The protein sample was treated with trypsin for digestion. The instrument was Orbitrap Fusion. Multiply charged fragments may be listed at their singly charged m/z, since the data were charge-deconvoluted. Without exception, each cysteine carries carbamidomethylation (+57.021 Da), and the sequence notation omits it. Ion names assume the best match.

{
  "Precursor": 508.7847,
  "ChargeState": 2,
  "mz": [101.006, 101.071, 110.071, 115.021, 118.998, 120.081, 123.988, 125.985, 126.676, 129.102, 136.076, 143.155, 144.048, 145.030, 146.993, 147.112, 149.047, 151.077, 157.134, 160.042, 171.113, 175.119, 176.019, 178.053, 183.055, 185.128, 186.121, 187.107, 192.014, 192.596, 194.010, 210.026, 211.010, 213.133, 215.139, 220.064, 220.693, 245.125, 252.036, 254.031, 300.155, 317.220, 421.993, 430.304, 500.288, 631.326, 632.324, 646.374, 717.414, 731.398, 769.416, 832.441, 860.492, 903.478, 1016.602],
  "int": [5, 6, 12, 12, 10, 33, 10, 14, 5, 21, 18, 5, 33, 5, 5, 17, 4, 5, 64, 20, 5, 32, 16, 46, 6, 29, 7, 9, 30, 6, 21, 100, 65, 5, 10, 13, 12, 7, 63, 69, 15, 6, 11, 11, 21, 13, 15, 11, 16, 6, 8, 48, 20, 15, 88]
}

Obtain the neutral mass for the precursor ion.
First m/z − 1.00728, then × 2: 1015.555 Da.

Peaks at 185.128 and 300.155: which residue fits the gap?
For a gap of 115.027, the match is aspartate (D), with residue mass 115.027.

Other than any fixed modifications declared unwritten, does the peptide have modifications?
No modification to report.

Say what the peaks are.
y1 = 147.112 | y3 = 317.220 | y4 = 430.304 | y6 = 646.374 | y7 = 717.414 | y8 = 832.441 | y9 = 903.478 | b2 = 185.128 | b3 = 300.155 | y1-H2O = 129.102 | a2 = 157.134

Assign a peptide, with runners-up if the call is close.
LADASELGIK
ID confidence: high

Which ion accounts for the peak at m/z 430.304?
The peak at m/z 430.304 belongs to y4, i.e. the last 4 residues (LGIK), charge 1+.